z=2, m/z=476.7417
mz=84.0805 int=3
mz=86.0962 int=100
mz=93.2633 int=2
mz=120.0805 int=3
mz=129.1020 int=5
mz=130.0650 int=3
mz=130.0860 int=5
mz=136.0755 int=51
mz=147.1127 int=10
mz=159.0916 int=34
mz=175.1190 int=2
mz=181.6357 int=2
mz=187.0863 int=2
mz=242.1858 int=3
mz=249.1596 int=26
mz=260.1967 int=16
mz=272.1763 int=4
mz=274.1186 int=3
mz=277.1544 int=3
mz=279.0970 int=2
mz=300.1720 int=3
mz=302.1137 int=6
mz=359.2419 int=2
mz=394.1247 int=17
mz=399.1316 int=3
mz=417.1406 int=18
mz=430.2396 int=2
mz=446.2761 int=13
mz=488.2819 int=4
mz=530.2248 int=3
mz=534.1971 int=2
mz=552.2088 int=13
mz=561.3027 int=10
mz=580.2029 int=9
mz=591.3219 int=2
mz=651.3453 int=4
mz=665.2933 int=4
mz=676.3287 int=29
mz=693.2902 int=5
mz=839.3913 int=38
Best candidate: IYDDWLK [99%]
Elemental formula: C46H65N9O13; Theoretical neutral mass: 951.4702 Da; Backbone bonds with an ion: 6 of 6; Observed mass: 951.469 Da; Cleavage: one end was not made by the enzyme; Residues whose order the peaks leave open: none
Fragment ions: 147.1127 (y1 +K) | 260.1967 (y2 +L) | 446.2761 (y3 +W) | 561.3027 (y4 +D) | 676.3287 (y5 +D) | 839.3913 (y6 +Y) | 277.1544 (b2 +IY) | 693.2902 (b5 +DDW) | 129.1020 (y1-H2O) | 130.0860 (y1-NH3) | 242.1858 (y2-H2O) | 249.1596 (a2) | 665.2933 (a5) | 272.1763 (internal-WL-CO) | 274.1186 (internal-DW-CO) | 279.0970 (internal-YD) | 300.1720 (internal-WL) | 302.1137 (internal-DW) | 394.1247 (internal-YDD) | 417.1406 (internal-DDW) | 530.2248 (internal-DDWL) | 580.2029 (internal-YDDW) | 84.0805 (imm K-NH3) | 86.0962 (imm L/I) | 136.0755 (imm Y) | 159.0916 (imm W)

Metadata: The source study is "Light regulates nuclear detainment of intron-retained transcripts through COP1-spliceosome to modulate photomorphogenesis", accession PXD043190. The analysed material came from Arabidopsis thaliana. Sample conditions: genotype: DCS3 overexpression (HA tag); treatment: immunoprecipitation bait DCS3 (HA tag). The proteins had been digested by trypsin. Tandem mass spectra were obtained on Orbitrap Fusion by means of HCD fragmentation.